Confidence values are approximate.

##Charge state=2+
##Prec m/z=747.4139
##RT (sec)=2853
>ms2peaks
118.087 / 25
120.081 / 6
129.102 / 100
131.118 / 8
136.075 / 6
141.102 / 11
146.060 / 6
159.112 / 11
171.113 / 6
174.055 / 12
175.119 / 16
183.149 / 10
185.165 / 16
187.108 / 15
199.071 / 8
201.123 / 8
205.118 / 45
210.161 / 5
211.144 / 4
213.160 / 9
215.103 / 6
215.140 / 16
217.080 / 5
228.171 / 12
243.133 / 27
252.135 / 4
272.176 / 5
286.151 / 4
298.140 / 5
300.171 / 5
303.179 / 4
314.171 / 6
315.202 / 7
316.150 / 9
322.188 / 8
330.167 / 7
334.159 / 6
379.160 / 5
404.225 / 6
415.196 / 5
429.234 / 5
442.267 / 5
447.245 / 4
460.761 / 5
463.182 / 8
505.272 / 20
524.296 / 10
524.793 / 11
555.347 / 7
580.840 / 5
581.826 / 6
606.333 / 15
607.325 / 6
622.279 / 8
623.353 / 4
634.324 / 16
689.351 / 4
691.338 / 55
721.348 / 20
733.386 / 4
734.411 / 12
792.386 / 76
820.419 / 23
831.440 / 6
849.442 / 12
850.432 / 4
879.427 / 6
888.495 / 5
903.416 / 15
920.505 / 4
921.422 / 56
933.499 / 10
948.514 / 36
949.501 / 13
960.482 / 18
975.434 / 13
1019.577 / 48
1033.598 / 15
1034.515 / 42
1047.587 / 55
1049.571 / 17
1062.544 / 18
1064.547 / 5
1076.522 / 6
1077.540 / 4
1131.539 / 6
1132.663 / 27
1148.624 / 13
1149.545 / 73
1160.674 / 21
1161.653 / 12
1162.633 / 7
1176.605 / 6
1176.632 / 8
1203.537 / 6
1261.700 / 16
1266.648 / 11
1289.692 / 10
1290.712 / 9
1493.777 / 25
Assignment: KVSSGFKDVVLESV (confidence 99%)
Modified residues: none
Molecular formula: C67H112N16O22
Intensity explained: 25%
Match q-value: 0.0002
Observed mass: 1492.813 Da
Stretches of unproven order: K1-V2, S4-F6
Peak identities:
y1 +V 118.087
y2 +S 205.118
y3 +E 334.159
y4 +L 447.245
y8 888.495
y12 1266.648
b2 +KV 228.171
b3 +S 315.202
b6 +SGF 606.333
b7 +K 734.411
b8 +D 849.442
b9 +V 948.514
b10 +V 1047.587
b10^2+ 524.296
b11 +L 1160.674
b11^2+ 580.840
b12 +E 1289.692
y2-H2O 187.108
y3-H2O 316.150
y4-H2O 429.234
b2-H2O 210.161
b2-NH3 211.144
b8-H2O 831.440
internal DVV 314.171
internal LES 330.167
internal SSGF 379.160
internal KDVV 442.267
imm F 120.081
b10^2+ isotope 524.793

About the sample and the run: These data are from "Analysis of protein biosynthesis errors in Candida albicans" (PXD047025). Biological source: Candida albicans. Recorded for this sample: strain: T0; genotype: wild type; material: cells; medium: YPD; time: exponential phase (OD 1.0-1.5). Digestion: trypsin. Acquired on Q Exactive.